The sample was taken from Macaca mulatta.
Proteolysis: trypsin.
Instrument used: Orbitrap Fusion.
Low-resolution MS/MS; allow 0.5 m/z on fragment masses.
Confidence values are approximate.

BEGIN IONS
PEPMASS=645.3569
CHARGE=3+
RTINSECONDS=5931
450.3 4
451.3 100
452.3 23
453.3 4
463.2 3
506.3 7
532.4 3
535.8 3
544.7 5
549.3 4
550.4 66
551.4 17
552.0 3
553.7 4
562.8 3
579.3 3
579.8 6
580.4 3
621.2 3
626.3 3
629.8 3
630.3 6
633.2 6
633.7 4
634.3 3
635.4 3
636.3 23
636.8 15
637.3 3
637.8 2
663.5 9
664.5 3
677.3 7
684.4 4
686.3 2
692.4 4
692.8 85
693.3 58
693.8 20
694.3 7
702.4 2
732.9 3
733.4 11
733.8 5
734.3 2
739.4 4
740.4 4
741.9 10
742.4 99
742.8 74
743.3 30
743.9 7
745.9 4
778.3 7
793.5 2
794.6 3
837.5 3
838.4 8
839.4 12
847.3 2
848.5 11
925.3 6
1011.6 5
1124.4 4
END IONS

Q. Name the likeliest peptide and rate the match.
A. [+304.2071]-FSSGYYDFLVK[+304.2071]
P(correct): 99%

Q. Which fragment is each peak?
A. 451.3 -> y(1), 550.4 -> y(2), 663.5 -> y(3), 741.9 -> y(10)++, 1124.4 -> b(7), 636.3 -> b(8)++, 692.8 -> b(9)++, 742.8 -> b(10)++, 532.4 -> y(2)-H2O, 793.5 -> y(4)-NH3, 551.4 -> y(2) M+1, 664.5 -> y(3) M+1

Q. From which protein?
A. Dolichyl-diphosphooligosaccharide--protein glycosyltransferase subunit 2 (EGK_02436, G7N4W8), residues 368 to 378 (shared; other genes: 1).